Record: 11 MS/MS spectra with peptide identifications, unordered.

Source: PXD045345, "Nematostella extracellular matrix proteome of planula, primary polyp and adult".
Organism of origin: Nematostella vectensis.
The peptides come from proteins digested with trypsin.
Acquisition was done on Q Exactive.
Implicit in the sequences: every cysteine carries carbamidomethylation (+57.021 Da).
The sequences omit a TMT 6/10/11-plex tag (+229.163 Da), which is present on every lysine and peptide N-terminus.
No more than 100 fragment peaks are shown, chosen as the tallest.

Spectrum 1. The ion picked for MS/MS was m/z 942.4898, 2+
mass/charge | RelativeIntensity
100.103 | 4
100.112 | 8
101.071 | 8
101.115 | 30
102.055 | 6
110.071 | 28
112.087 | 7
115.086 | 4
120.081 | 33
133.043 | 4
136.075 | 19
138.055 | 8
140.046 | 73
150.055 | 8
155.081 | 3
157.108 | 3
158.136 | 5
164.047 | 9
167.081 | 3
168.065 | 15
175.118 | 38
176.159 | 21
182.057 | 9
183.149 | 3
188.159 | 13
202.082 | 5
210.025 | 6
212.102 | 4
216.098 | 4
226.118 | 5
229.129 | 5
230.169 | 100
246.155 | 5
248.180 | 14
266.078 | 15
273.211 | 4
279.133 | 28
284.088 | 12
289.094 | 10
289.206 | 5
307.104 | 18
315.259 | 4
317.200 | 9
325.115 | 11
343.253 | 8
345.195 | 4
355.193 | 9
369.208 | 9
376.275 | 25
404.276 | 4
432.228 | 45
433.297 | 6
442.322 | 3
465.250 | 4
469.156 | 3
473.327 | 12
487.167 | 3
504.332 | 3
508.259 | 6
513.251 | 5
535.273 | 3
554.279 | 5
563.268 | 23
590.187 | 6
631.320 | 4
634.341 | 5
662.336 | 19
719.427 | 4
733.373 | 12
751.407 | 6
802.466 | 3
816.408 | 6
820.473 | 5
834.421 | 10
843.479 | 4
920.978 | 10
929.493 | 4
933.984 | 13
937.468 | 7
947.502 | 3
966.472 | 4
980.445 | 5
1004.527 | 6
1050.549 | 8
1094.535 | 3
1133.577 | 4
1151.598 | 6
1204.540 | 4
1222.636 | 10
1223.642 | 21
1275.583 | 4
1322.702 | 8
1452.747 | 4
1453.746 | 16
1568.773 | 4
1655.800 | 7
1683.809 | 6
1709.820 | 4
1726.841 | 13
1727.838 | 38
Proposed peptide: SDMVATLGETTGFVAR
Assignment confidence: very high, 99%
Identified fragments: 230.169 [tag ion] | 432.228 [b2] | 175.118 [y1] | 120.081 [immonium F] | 563.268 [b3] | 662.336 [b4] | 733.373 [b5] | 1222.636 [y12] | 834.421 [b6] | 317.200 [b1] | 1050.549 [y10] | 937.468 [y9] | 112.087 [immonium R-NH3] | 816.408 [b6-H2O] | 1004.527 [b8] | 102.055 [immonium E] | 1151.598 [y11] | 751.407 [y7] | 229.129 [y2-NH3] | 289.206 [a1] | 246.155 [y2] | 634.341 [a4] | 1452.747 [y14] | 1133.577 [b9] | 929.493 [b7-H2O] | 535.273 [a3] | 947.502 [b7] | 157.108 [y1-H2O]

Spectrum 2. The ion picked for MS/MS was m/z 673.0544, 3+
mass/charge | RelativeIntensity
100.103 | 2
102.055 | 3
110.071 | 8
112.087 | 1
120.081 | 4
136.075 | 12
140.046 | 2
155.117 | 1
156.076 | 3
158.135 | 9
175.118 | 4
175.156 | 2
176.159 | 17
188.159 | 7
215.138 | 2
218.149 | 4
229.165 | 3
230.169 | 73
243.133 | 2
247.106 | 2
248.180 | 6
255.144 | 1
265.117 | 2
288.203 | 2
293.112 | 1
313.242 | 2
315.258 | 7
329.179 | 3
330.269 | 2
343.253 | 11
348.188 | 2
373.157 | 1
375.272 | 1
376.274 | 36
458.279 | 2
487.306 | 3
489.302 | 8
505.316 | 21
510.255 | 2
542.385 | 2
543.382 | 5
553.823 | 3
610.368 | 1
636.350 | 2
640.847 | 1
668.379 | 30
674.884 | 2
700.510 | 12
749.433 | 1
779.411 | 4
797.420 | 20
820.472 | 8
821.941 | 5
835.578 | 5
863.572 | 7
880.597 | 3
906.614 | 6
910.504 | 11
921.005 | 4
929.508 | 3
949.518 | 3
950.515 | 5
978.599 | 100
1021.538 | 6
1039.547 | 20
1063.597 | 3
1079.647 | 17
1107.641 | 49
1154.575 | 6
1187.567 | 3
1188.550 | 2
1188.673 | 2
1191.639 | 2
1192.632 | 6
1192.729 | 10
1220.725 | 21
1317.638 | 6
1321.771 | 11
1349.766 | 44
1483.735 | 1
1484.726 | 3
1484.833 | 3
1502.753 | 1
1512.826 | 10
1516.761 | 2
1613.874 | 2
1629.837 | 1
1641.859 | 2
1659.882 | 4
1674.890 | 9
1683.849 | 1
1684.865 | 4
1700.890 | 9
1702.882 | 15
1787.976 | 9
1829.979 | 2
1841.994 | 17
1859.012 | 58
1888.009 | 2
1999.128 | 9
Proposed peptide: LKYDELEYEK
Assignment confidence: very high, 99%
Identified fragments: 978.599 [b4] | 230.169 [tag ion] | 1107.641 [b5] | 1349.766 [b7] | 376.274 [y1] | 668.379 [y3] | 1220.725 [b6] | 505.316 [y2] | 797.420 [y4] | 1039.547 [y6] | 1079.647 [a5] | 700.510 [b2] | 136.075 [immonium Y] | 910.504 [y5] | 1321.771 [a7] | 343.253 [b1] | 1512.826 [b8] | 1192.729 [a6] | 1674.890 [y9] | 863.572 [b3] | 315.258 [a1] | 1154.575 [y7] | 1021.538 [y6-H2O] | 1317.638 [y8] | 835.578 [a3] | 779.411 [y4-H2O] | 102.055 [immonium E] | 487.306 [y2-H2O] | 1484.833 [a8] | 1641.859 [b9] | 265.117 [internal-EY-CO] | 215.138 [internal-EL-CO] | 636.350 [internal-KYD] | 1613.874 [a9] | 243.133 [internal-EL] | 293.112 [internal-EY]

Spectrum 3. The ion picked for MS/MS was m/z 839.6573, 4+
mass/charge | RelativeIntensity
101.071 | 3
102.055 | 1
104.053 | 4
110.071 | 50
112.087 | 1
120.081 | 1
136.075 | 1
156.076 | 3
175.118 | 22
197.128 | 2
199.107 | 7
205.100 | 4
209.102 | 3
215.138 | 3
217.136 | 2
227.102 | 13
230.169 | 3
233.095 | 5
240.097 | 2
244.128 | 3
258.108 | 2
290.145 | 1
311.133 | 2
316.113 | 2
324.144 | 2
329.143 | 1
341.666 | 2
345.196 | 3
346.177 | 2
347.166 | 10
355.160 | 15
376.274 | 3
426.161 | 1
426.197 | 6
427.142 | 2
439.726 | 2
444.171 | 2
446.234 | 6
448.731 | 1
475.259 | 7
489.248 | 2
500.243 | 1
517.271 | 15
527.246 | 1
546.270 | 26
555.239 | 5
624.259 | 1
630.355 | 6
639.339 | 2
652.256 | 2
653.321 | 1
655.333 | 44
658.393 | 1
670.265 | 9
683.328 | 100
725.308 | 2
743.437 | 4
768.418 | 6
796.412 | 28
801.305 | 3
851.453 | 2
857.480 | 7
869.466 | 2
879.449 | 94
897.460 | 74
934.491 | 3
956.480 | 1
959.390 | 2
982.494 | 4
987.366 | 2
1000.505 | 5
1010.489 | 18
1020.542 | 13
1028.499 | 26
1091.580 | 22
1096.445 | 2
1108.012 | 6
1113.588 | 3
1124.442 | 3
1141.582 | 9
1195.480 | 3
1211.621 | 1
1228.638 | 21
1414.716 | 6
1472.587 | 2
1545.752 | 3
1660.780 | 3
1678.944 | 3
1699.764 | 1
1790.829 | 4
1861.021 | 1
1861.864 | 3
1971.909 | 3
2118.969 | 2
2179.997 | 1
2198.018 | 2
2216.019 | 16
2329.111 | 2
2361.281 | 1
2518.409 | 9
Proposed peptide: DGSGHITMIPEQAEDMWHAYNLIAVGDR
Assignment confidence: very high, 99%
Identified fragments: 683.328 [b5] | 879.449 [b7-H2O] | 897.460 [b7] | 110.071 [immonium H] | 655.333 [a5] | 796.412 [b6] | 1028.499 [b8] | 546.270 [b4] | 175.118 [y1] | 1091.580 [y10] | 1228.638 [y11] | 1010.489 [b8-H2O] | 355.160 [internal-PEQ] | 517.271 [y5] | 1020.542 [y9] | 227.102 [internal-PE] | 347.166 [y3] | 1141.582 [b9] | 670.265 [internal-PEQAED] | 199.107 [internal-PE-CO] | 857.480 [y8] | 1414.716 [y12] | 630.355 [y6] | 768.418 [a6] | 446.234 [y4] | 1108.012 [y19^2+] | 426.197 [internal-PEQA] | 233.095 [internal-TM] | 555.239 [internal-PEQAE] | 1000.505 [a8] | 743.437 [y7] | 104.053 [immonium M] | 205.100 [internal-TM-CO] | 230.169 [tag ion] | 101.071 [immonium Q] | 215.138 [internal-IT] | 1660.780 [y14] | 1545.752 [y13] | 1113.588 [a9] | 1971.909 [y17-NH3] | 209.102 [internal-HA] | 345.196 [b1] | 869.466 [a7] | 316.113 [internal-AED] | 444.171 [internal-QAED] | 489.248 [b3] | 324.144 [internal-WH] | 311.133 [internal-EQA-H2O] | 346.177 [internal-ITM] | 258.108 [internal-EQ] | 197.128 [internal-IT-H2O] | 240.097 [internal-EQ-H2O] | 102.055 [immonium E] | 329.143 [internal-EQA] | 112.087 [immonium R-NH3] | 500.243 [y5-NH3] | 136.075 [immonium Y] | 1211.621 [y11-NH3] | 290.145 [y2]

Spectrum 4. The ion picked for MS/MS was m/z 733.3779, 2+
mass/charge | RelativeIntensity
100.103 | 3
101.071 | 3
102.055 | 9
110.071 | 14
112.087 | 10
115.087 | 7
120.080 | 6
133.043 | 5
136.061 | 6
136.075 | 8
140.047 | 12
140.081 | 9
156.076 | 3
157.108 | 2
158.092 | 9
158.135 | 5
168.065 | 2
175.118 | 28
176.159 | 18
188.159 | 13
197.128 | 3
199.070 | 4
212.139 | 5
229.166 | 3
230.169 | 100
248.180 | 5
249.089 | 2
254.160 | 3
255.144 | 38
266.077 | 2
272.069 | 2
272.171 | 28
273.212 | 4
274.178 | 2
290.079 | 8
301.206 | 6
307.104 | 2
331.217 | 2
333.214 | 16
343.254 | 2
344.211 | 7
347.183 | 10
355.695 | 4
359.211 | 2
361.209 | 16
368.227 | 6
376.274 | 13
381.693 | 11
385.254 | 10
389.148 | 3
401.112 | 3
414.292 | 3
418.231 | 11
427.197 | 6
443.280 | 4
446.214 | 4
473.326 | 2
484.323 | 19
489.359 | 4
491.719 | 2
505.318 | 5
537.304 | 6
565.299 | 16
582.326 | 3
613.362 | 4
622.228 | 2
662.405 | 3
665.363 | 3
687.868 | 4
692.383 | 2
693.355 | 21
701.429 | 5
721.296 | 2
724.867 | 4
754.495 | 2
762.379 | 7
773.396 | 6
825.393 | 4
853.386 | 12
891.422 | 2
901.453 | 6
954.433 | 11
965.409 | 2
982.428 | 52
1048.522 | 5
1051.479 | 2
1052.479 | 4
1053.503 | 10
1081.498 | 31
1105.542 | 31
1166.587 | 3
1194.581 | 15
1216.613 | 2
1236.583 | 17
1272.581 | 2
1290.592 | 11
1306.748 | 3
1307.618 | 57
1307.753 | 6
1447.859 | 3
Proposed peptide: MGFQCEVLPR
Assignment confidence: very high, 99%
Identified fragments: 230.169 [tag ion] | 982.428 [b6] | 255.144 [y2-NH3] | 1081.498 [b7] | 1105.542 [y9] | 272.171 [y2] | 175.118 [y1] | 693.355 [b4] | 484.323 [y4] | 565.299 [b3] | 361.209 [b1] | 333.214 [a1] | 1194.581 [b8] | 853.386 [b5] | 954.433 [a6] | 418.231 [b2] | 385.254 [y3] | 112.087 [immonium R-NH3] | 1053.503 [a7] | 102.055 [immonium E] | 158.092 [y1-NH3] | 290.079 [internal-CE] | 901.453 [y7] | 773.396 [y6] | 368.227 [y3-NH3] | 120.080 [immonium F] | 537.304 [a3] | 1048.522 [y8] | 133.043 [immonium C(cam)] | 825.393 [a5] | 724.867 [parent-NH3^2+] | 613.362 [y5] | 101.071 [immonium Q] | 1166.587 [a8] | 665.363 [a4] | 389.148 [internal-CEV] | 254.160 [y2-H2O] | 157.108 [y1-H2O] | 272.069 [internal-CE-H2O] | 965.409 [b6-NH3]

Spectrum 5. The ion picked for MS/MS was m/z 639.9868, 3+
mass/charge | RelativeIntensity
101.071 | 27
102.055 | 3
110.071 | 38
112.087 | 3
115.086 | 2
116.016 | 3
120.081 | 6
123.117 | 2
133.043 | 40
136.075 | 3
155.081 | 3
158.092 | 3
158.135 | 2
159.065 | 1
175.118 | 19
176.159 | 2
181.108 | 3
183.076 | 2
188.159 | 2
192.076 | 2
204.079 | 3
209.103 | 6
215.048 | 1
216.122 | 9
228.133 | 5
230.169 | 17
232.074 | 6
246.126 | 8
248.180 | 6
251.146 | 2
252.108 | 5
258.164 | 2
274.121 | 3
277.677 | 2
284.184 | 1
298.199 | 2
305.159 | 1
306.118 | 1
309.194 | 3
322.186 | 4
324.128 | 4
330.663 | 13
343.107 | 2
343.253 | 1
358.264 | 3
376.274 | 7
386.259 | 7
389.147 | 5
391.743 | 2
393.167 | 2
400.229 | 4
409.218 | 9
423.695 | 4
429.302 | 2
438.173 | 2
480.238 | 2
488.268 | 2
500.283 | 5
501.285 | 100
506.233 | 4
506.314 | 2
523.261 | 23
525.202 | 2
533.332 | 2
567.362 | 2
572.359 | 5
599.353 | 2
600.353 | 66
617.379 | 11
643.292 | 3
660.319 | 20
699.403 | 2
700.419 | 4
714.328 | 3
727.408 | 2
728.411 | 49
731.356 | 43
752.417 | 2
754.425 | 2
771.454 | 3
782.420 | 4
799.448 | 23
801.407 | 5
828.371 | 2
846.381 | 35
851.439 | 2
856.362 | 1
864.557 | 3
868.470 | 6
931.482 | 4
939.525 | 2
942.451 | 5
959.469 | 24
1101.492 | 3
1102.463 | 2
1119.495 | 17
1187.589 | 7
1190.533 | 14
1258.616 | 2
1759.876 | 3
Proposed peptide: GVDVQACLDAHNSFR
Assignment confidence: very high, 99%
Identified fragments: 501.285 [b3] | 600.353 [b4] | 728.411 [b5] | 731.356 [y6] | 133.043 [immonium C(cam)] | 110.071 [immonium H] | 846.381 [y7] | 101.071 [immonium Q] | 959.469 [b7] | 799.448 [b6] | 523.261 [y4] | 660.319 [y5] | 175.118 [y1] | 230.169 [tag ion] | 1119.495 [y9] | 1190.533 [y10] | 330.663 [y5^2+] | 409.218 [y3] | 246.126 [internal-CL-CO] | 386.259 [b2] | 1187.589 [b9] | 120.081 [immonium F] | 232.074 [internal-AC] | 209.103 [internal-AH] | 389.147 [internal-CLD] | 228.133 [internal-VQ] | 942.451 [b7-NH3] | 252.108 [internal-HN] | 572.359 [a4] | 782.420 [b6-NH3] | 700.419 [a5] | 506.233 [y4-NH3] | 931.482 [a7] | 322.186 [y2] | 423.695 [y7^2+] | 324.128 [internal-DAH] | 1101.492 [y9-H2O] | 158.092 [y1-NH3] | 714.328 [y6-NH3] | 274.121 [internal-CL] | 358.264 [a2] | 771.454 [a6] | 643.292 [y5-NH3] | 112.087 [immonium R-NH3] | 204.079 [internal-AC-CO] | 181.108 [internal-AH-CO] | 1258.616 [b10] | 480.238 [y8^2+] | 828.371 [y7-H2O] | 1102.463 [y9-NH3] | 438.173 [internal-DAHN] | 305.159 [y2-NH3]

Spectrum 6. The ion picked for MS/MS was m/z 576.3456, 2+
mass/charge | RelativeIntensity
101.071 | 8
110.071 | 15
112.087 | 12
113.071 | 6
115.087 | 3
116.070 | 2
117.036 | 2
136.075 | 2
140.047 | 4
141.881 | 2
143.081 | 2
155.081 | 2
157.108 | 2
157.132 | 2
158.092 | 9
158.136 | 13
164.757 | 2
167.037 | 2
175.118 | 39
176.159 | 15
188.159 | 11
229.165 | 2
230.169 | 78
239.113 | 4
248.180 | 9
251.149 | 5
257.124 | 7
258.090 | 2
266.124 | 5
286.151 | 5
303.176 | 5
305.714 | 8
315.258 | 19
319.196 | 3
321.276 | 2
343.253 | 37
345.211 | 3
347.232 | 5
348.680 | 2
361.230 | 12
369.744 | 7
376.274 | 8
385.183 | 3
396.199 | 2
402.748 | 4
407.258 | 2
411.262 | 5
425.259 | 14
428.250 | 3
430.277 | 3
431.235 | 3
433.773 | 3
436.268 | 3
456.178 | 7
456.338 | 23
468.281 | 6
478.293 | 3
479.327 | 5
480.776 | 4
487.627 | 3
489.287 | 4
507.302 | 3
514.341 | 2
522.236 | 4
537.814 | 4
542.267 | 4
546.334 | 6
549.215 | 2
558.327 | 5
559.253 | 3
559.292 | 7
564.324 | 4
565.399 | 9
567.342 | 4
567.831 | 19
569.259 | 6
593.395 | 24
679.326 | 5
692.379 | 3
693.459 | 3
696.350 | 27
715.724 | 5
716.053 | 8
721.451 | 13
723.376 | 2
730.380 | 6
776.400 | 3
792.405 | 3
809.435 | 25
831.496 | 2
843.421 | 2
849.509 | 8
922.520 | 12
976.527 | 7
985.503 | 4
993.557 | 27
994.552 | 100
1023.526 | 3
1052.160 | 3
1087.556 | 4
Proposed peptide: LIHQQQR
Assignment confidence: very high, 99%
Identified fragments: 230.169 [tag ion] | 175.118 [y1] | 343.253 [b1] | 696.350 [y5] | 809.435 [y6] | 593.395 [b3] | 456.338 [b2] | 315.258 [a1] | 567.831 [parent-NH3^2+] | 110.071 [immonium H] | 425.259 [b5^2+] | 721.451 [b4] | 361.230 [b4^2+] | 112.087 [immonium R-NH3] | 565.399 [a3] | 158.092 [y1-NH3] | 101.071 [immonium Q] | 849.509 [b5] | 559.292 [y4] | 679.326 [y5-NH3] | 286.151 [y2-NH3] | 303.176 [y2] | 489.287 [b6^2+] | 542.267 [y4-NH3] | 480.776 [b6-NH3^2+] | 567.342 [parent-H2O^2+] | 522.236 [internal-HQQQ] | 792.405 [y6-NH3] | 431.235 [y3] | 693.459 [a4] | 385.183 [internal-QQQ] | 348.680 [y5^2+] | 157.108 [y1-H2O] | 831.496 [b5-H2O]

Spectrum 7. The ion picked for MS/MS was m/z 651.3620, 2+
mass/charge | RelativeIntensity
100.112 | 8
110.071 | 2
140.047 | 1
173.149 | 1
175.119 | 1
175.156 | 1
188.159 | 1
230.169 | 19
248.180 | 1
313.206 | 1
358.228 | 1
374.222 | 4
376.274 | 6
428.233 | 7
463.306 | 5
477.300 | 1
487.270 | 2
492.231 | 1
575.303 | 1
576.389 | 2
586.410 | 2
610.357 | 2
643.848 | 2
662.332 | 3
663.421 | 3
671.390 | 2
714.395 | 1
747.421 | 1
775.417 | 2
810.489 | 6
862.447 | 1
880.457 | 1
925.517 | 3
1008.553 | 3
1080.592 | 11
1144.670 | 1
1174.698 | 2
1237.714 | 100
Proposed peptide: M(ox)DFSISK
Assignment confidence: high, 90%
Identified fragments: 230.169 [tag ion] | 428.233 [b2-CH4SO] | 810.489 [y5] | 376.274 [y1] | 463.306 [y2] | 925.517 [y6] | 663.421 [y4] | 662.332 [b4-CH4SO] | 576.389 [y3] | 775.417 [b5-CH4SO] | 492.231 [b2] | 862.447 [b6-CH4SO] | 575.303 [b3-CH4SO]

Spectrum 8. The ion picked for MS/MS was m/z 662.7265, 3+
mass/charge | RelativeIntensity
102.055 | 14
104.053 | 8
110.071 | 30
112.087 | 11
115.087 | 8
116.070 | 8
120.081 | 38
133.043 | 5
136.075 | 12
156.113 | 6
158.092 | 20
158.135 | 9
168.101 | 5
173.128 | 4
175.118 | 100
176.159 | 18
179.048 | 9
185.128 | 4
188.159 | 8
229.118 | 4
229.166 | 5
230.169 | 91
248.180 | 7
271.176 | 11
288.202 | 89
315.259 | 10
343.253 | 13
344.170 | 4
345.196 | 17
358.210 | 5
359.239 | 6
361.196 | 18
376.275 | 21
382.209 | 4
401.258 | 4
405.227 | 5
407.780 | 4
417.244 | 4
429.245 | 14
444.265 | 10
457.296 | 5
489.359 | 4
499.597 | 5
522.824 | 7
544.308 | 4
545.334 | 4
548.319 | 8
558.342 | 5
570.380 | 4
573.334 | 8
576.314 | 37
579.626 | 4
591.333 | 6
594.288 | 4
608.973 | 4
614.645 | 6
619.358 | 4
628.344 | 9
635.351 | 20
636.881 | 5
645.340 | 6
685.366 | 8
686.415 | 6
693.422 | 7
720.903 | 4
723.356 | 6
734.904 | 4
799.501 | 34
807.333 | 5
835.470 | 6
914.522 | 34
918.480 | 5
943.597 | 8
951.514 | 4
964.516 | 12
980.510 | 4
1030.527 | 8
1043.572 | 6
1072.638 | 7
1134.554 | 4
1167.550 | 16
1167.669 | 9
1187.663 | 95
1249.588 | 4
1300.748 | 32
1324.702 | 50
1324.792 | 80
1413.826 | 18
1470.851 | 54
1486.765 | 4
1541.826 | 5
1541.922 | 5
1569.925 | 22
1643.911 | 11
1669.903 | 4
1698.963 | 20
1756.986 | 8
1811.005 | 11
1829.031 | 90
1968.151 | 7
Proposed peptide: INKEEDLLGVEIR
Assignment confidence: very high, 99%
Identified fragments: 175.118 [y1] | 1187.663 [b6] | 230.169 [tag ion] | 288.202 [y2] | 1470.851 [b9] | 799.501 [y7] | 914.522 [y8] | 1300.748 [b7] | 1569.925 [b10] | 1698.963 [b11] | 158.092 [y1-NH3] | 1413.826 [b8] | 102.055 [immonium E] | 343.253 [b1] | 112.087 [immonium R-NH3] | 1643.911 [y12] | 271.176 [y2-NH3] | 315.259 [a1] | 573.334 [y5] | 943.597 [b4] | 1072.638 [b5] | 686.415 [y6] | 1043.572 [y9] | 1541.922 [a10] | 457.296 [b2] | 407.780 [b3^2+] | 417.244 [y3]

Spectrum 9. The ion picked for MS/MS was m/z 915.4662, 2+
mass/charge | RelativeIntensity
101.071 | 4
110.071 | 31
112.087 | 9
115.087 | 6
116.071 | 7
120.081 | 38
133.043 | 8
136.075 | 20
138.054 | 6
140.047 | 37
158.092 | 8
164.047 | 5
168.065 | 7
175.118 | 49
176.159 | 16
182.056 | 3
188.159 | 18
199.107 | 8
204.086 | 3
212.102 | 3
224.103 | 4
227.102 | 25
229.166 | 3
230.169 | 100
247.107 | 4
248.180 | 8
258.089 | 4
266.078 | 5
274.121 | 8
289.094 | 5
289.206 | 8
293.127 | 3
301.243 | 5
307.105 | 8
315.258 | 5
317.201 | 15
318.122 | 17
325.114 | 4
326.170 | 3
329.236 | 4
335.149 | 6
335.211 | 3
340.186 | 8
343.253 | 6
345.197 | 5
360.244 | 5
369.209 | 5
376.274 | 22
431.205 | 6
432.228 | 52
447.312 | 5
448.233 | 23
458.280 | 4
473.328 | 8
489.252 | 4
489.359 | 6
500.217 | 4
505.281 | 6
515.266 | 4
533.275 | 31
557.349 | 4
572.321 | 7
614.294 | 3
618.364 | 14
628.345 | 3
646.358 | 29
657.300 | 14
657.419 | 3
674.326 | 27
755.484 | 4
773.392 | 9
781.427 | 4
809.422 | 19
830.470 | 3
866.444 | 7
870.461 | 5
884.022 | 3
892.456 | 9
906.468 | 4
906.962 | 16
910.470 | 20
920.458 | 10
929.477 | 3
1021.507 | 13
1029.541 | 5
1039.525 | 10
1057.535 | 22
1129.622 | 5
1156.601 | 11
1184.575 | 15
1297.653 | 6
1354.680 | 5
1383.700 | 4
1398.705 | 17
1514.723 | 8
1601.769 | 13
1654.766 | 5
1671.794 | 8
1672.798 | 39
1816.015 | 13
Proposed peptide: SDTLYTFVPEICR
Assignment confidence: very high, 99%
Identified fragments: 230.169 [tag ion] | 432.228 [b2] | 175.118 [y1] | 120.081 [immonium F] | 533.275 [b3] | 646.358 [b4] | 674.326 [y5] | 227.102 [internal-PE] | 448.233 [y3] | 1057.535 [b7] | 136.075 [immonium Y] | 910.470 [b6] | 809.422 [b5] | 1398.705 [y11] | 318.122 [y2-NH3] | 317.201 [b1] | 1184.575 [y9] | 657.300 [y5-NH3] | 618.364 [a4] | 1021.507 [y8] | 1156.601 [b8] | 920.458 [y7] | 1039.525 [b7-H2O] | 892.456 [b6-H2O] | 112.087 [immonium R-NH3] | 773.392 [y6] | 158.092 [y1-NH3] | 340.186 [internal-PEI] | 289.206 [a1] | 199.107 [internal-PE-CO] | 274.121 [internal-IC] | 133.043 [immonium C(cam)] | 1297.653 [y10] | 505.281 [a3] | 431.205 [y3-NH3] | 335.149 [y2] | 1029.541 [a7] | 781.427 [a5] | 500.217 [internal-PEIC] | 515.266 [b3-H2O] | 906.468 [parent-H2O^2+] | 326.170 [internal-VPE] | 628.345 [b4-H2O]

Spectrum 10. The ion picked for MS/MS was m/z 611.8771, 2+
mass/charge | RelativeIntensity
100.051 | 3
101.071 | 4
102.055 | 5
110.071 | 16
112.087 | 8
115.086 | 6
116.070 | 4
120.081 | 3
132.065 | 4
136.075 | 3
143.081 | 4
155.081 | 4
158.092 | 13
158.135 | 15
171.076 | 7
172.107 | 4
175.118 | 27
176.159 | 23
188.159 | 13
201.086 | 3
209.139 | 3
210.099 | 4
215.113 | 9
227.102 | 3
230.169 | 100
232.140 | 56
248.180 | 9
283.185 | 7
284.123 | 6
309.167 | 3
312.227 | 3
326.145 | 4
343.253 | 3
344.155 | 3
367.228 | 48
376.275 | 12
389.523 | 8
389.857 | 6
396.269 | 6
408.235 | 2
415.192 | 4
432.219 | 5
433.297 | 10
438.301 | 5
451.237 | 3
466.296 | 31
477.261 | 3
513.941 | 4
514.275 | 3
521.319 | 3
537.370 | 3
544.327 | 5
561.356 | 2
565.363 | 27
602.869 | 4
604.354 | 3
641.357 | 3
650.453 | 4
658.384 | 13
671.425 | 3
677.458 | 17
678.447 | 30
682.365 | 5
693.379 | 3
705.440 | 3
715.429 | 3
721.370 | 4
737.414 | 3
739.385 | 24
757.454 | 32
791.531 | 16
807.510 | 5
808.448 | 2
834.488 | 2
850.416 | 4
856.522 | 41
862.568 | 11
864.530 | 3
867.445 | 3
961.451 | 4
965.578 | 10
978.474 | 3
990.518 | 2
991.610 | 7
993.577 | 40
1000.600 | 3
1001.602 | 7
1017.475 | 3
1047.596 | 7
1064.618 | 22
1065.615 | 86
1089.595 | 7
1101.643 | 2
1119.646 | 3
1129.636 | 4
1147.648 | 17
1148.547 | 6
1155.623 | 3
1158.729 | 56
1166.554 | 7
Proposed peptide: HVVLLAEGR
Assignment confidence: very high, 99%
Identified fragments: 230.169 [tag ion] | 232.140 [y2] | 367.228 [b1] | 856.522 [y8] | 757.454 [y7] | 466.296 [b2] | 678.447 [b4] | 175.118 [y1] | 565.363 [b3] | 791.531 [b5] | 110.071 [immonium H] | 658.384 [y6] | 158.092 [y1-NH3] | 862.568 [b6] | 215.113 [y2-NH3] | 112.087 [immonium R-NH3] | 991.610 [b7] | 396.269 [b5^2+] | 438.301 [a2] | 102.055 [immonium E] | 432.219 [y4] | 602.869 [parent-H2O^2+] | 650.453 [a4] | 415.192 [y4-NH3] | 312.227 [internal-VVL] | 641.357 [y6-NH3] | 344.155 [y3-NH3] | 537.370 [a3]

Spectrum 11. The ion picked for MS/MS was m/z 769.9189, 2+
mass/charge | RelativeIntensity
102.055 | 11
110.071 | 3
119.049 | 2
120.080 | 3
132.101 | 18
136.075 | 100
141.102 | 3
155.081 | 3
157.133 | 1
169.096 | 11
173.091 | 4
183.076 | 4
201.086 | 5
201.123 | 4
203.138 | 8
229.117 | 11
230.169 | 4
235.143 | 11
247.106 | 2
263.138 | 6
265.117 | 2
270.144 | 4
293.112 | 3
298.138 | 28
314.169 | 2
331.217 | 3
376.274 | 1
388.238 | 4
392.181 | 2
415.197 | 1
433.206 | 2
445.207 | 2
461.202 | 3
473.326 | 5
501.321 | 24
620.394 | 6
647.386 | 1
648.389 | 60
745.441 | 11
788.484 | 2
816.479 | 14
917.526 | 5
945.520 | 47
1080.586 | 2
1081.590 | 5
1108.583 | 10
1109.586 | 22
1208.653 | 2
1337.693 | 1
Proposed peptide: TGLFPAEYVEAL
Assignment confidence: very high, 99%
Identified fragments: 136.075 [immonium Y] | 648.389 [b4] | 945.520 [b7] | 298.138 [internal-PAE] | 501.321 [b3] | 132.101 [y1] | 816.479 [b6] | 102.055 [immonium E] | 169.096 [internal-PA] | 745.441 [b5] | 235.143 [internal-YV-CO] | 229.117 [internal-VE] | 1108.583 [b8] | 203.138 [y2] | 263.138 [internal-YV] | 620.394 [a4] | 473.326 [a3] | 917.526 [a7] | 201.086 [internal-AE] | 388.238 [b2] | 201.123 [internal-VE-CO] | 173.091 [internal-AE-CO] | 230.169 [tag ion] | 183.076 [internal-AE-H2O] | 141.102 [internal-PA-CO] | 120.080 [immonium F] | 331.217 [b1] | 293.112 [internal-EY] | 461.202 [internal-PAEY] | 314.169 [y3-H2O] | 392.181 [internal-EYV] | 1080.586 [a8] | 265.117 [internal-EY-CO] | 445.207 [internal-FPAE] | 788.484 [a6]